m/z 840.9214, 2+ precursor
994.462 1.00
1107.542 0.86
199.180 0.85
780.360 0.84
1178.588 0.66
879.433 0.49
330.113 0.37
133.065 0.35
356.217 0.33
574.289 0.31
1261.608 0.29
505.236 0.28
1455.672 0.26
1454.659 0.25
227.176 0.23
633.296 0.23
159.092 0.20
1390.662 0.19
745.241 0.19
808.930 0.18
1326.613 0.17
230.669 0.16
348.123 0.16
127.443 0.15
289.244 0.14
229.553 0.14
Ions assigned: y4 at 505.24, y5 +Q at 633.30, y6 +F at 780.36, y7 +V at 879.43, y8 +D at 994.46, y9 +L at 1107.54, y10 +A at 1178.59, y12 +EM[+15.9949] at 1454.66, b2 +LI at 227.18, b3 +E at 356.22, b5 +M[+15.9949]A at 574.29, y12-64 at 1390.66, a2 at 199.18, EM[+15.9949]A-18 internal at 330.11, EM[+15.9949]A internal at 348.12, y12 iso1 at 1455.67
Peptide matches:
1. LIEM[+15.9949]ALDVFQNSER (confidence 0.99)
Theoretical neutral mass: 1679.8189 Da | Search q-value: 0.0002 | Residues whose order the peaks leave open: N11-R14

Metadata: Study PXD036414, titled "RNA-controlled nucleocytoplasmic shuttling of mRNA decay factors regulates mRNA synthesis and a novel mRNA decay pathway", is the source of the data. Taxonomy: Saccharomyces cerevisiae. FLAG-tagged Xrn1 interactome affinity purified from yeast, separated by SDS-PAGE, in-gel trypsin digestion, LC-MS/MS on Q Exactive. Conditions of this sample: treatment: anti-FLAG pull-down (bait Xrn1-FLAG); extract: SDS-PAGE in-gel tryptic digest. Digested with trypsin. Recorded with HCD fragmentation (instrument: Q Exactive).